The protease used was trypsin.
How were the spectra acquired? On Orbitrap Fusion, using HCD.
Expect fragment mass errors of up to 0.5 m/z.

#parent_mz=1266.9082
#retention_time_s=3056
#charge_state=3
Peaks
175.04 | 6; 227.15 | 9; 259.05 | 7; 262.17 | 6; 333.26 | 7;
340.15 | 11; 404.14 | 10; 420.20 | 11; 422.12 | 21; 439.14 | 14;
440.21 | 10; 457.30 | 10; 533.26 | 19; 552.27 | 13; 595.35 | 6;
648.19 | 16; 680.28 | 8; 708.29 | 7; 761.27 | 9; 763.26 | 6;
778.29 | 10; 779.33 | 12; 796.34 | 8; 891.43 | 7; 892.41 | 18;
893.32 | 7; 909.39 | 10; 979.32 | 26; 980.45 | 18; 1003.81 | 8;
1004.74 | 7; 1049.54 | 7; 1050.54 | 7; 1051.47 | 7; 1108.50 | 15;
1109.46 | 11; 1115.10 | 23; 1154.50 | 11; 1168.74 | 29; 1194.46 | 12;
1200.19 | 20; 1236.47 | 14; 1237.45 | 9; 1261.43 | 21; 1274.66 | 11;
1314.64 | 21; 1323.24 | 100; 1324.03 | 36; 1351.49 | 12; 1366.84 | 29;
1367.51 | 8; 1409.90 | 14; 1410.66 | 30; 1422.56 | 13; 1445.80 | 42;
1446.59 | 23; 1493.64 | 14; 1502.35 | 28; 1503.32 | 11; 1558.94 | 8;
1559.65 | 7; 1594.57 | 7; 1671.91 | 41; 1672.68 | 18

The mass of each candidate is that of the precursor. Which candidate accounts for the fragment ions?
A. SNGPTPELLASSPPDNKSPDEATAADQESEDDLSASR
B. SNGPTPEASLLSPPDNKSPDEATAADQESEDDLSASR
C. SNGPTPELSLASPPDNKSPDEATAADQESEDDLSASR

The peptide is SNGPTPELLASSPPDNKSPDEATAADQESEDDLSASR (A). b and y ions matched to peaks: 31 for A, 26 for B and 28 for C.

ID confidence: almost certain
Labelled peaks: y25 2+ = 1323.24; y28 2+ = 1445.80; y32 2+ = 1671.91; y26 2+ = 1366.84; y22 2+ = 1168.74; y29 2+ = 1502.35; y9 = 979.32; y32 3+ = 1115.10; y35 3+ = 1200.19; y5 = 533.26; y8 = 892.41; y6 = 648.19; y10 = 1108.50; y11 = 1236.47; b5-H2O = 439.14; y14 = 1493.64; y13 = 1422.56; b8-NH3 or y22 3+ = 779.33; y12 = 1351.49; y10 M+1 = 1109.46; b12 = 1154.50; y4 = 420.20; y24 2+ = 1274.66; b9 = 909.39; b8-H2O = 778.29; b5 = 457.30; y11 M+1 = 1237.45; b8 = 796.34; y30 2+ = 1558.94; y19 2+ = 1003.81; b11-NH3 = 1050.54; b16-H2O = 1559.65; b9-H2O = 891.43; y3 = 333.26; b3 = 259.05; y15 = 1594.57; y8 M+1 = 893.32; b11-H2O = 1049.54; y1 = 175.04; y7 = 763.26; y2 = 262.17